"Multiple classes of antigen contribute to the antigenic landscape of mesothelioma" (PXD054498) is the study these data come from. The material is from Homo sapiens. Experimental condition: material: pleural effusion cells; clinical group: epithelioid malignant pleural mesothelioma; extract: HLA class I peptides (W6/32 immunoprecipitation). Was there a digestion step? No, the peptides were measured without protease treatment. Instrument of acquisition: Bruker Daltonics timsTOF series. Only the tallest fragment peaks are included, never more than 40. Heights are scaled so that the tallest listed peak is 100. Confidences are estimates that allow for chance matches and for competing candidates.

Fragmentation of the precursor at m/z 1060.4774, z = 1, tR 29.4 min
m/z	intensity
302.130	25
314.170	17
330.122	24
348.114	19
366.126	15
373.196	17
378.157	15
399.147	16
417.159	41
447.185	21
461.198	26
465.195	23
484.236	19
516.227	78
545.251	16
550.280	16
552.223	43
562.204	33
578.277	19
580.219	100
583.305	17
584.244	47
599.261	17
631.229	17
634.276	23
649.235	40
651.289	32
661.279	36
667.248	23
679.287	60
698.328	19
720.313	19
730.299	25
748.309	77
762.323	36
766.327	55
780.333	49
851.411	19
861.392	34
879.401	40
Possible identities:
* VSDVDYSLY - 0.95
Modified residues: none
Chemical formula: C48H69N9O18
Error: -5.6 ppm
Share of listed intensity explained: 48%
Bond coverage: 5 of 8
Protein: Ethanolamine kinase 1 (ETNK1, Q9HBU6)
Location: 352-360
Protein's organism: Homo sapiens
Neutral mass: 1059.470 Da
Stretches of unproven order: V1-D3, V4-D5
Assigned peaks: 516.227 is b5; 748.309 is b7-H2O; 679.287 is b6; 766.327 is b7; 417.159 is internal SDVD; 879.401 is b8; 661.279 is b6-H2O; 861.392 is b8-H2O; 651.289 is a6; 302.130 is b3; 330.122 is internal DVD; 465.195 is internal VDYS; 851.411 is a8; 348.114 is internal DYS-H2O; 545.251 is y4; 366.126 is internal DYS; 378.157 is internal VDY